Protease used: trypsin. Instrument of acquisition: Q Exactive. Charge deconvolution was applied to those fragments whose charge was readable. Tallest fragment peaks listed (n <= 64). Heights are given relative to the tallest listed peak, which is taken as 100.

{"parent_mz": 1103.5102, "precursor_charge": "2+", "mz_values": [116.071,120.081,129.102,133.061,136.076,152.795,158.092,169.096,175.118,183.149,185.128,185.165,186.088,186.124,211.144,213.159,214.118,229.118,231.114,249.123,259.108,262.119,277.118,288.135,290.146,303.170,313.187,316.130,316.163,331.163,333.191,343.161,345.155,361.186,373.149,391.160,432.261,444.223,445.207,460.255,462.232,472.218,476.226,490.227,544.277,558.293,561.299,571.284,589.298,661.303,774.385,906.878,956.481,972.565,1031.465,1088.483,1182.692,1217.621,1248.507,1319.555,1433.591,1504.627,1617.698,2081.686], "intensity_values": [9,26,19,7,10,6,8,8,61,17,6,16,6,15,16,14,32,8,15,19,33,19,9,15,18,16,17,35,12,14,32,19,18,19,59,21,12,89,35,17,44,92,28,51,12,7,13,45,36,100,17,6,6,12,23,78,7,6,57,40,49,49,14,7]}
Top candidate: EFGGVVLANAC[Carbamidomethyl]GPC[Carbamidomethyl]IGQWDR - 0.99
Modified residues: carbamidomethylation on C11 and carbamidomethylation on C14 | Elemental formula: C95H144N28O29S2 | Precursor error: -1.7 ppm | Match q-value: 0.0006 | From protein: Aconitate hydratase, mitochondrial (DASC09_030410, A0AAV5QMB7)
Ions assigned: 175.12 (y1+) | 290.15 (y2+) | 476.23 (y3+) | 661.30 (y5+) | 774.39 (y6+) | 1031.47 (y8+) | 1088.48 (y9+) | 1248.51 (y10+) | 1319.56 (y11+) | 1433.59 (y12+) | 1504.63 (y13+) | 1617.70 (y14+) | 277.12 (b2+) | 391.16 (b4+) | 490.23 (b5+) | 589.30 (b6+) | 158.09 (y1-NH3+) | 259.11 (b2-H2O+) | 316.13 (b3-H2O+) | 373.15 (b4-H2O+) | 472.22 (b5-H2O+) | 571.28 (b6-H2O+) | 249.12 (a2+) | 462.23 (a5+) | 561.30 (a6+) | 185.13 (int. LA) | 185.17 (int. VL-CO) | 186.09 (int. AN) | 213.16 (int. VL) | 214.12 (int. GGV) | 262.12 (int. FGG) | 313.19 (int. GGVV) | 361.19 (int. FGGV) | 120.08 (immonium F)